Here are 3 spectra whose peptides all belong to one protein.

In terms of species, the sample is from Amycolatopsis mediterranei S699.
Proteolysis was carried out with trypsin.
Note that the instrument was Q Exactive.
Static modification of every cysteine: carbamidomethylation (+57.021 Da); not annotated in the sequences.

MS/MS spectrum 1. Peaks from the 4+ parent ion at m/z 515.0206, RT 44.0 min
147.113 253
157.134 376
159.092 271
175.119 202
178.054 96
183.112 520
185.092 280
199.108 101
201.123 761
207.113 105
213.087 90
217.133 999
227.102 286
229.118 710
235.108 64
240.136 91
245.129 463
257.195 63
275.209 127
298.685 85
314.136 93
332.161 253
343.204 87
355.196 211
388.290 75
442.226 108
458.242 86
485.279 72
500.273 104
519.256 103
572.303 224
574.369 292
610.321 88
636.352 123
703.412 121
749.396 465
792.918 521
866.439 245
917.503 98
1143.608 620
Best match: LDPFSPEKPEDVEWLKK
Estimated confidence: almost certain
Next best: n/a
Fragment assignments: 147.113 [y1] | 159.092 [imm. W] | 185.092 [int SP] | 199.108 [int PE-CO] | 201.123 [a2] | 207.113 [int FS-CO] | 213.087 [int DP] | 217.133 [int PF-CO] | 227.102 [int PE] | 229.118 [b2] | 235.108 [int FS] | 245.129 [int PF] | 257.195 [y2-H2O] | 275.209 [y2] | 314.136 [int SPE] | 332.161 [int PFS] | 343.204 [y5-H2O 2+] | 355.196 [int PEK] | 388.290 [y3] | 442.226 [int SPEK] | 572.303 [y9 2+] | 574.369 [y4] | 610.321 [y15 3+] | 636.352 [y10 2+] | 703.412 [y5] | 749.396 [y12 2+] | 792.918 [y13 2+] | 866.439 [y14 2+] | 917.503 [y7] | 1143.608 [y9]

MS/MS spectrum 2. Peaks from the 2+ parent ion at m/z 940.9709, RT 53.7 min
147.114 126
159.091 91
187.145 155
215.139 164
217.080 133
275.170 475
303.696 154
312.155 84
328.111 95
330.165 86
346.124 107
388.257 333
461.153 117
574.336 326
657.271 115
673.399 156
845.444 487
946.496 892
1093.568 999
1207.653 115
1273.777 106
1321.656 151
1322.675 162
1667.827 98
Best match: LTDTEDLFTGDVWLGAK
Estimated confidence: almost certain
Next best: n/a
Fragment assignments: 147.114 [y1] | 159.091 [imm. W] | 187.145 [a2] | 215.139 [b2] | 217.080 [int TD] | 275.170 [y3] | 312.155 [b3-H2O] | 328.111 [int DTE-H2O] | 330.165 [b3] | 346.124 [int DTE] | 388.257 [y4] | 461.153 [int DTED] | 574.336 [y5] | 657.271 [b6-H2O] | 673.399 [y6] | 845.444 [y8] | 946.496 [y9] | 1093.568 [y10] | 1321.656 [y12]

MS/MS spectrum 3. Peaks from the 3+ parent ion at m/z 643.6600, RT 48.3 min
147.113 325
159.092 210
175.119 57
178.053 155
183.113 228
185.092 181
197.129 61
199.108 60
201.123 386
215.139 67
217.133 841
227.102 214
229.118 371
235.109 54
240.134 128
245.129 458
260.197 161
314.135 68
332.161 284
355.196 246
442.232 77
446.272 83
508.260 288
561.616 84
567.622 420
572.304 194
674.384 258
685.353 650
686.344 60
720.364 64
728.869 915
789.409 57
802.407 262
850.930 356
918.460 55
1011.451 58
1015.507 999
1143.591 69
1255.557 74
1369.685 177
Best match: LDPFSPEKPEDVEWLK
Estimated confidence: almost certain
Next best: n/a
Fragment assignments: 147.113 [y1] | 159.092 [imm. W] | 185.092 [int SP] | 199.108 [int PE-CO] | 201.123 [a2] | 217.133 [int PF-CO] | 227.102 [int PE] | 229.118 [b2] | 235.109 [int FS] | 245.129 [int PF] | 260.197 [y2] | 314.135 [int SPE] | 332.161 [int PFS] | 355.196 [int PEK] | 442.232 [int SPEK] | 446.272 [y3] | 508.260 [y8 2+] | 567.622 [y14 3+] | 572.304 [y9 2+] | 674.384 [y5] | 685.353 [y11 2+] | 720.364 [y12-NH3 2+] | 728.869 [y12 2+] | 789.409 [y6] | 802.407 [y13 2+] | 850.930 [y14 2+] | 918.460 [y7] | 1015.507 [y8] | 1143.591 [y9] | 1369.685 [y11]

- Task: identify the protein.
  Serine protease (RAM_00670, A0A9R0NQ85).

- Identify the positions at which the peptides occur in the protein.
  LDPFSPEKPEDVEWLK (151-166), LDPFSPEKPEDVEWLKK (151-167), LTDTEDLFTGDVWLGAK (188-204).

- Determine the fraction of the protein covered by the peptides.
  Coverage by residue: 34 of 269 (13%).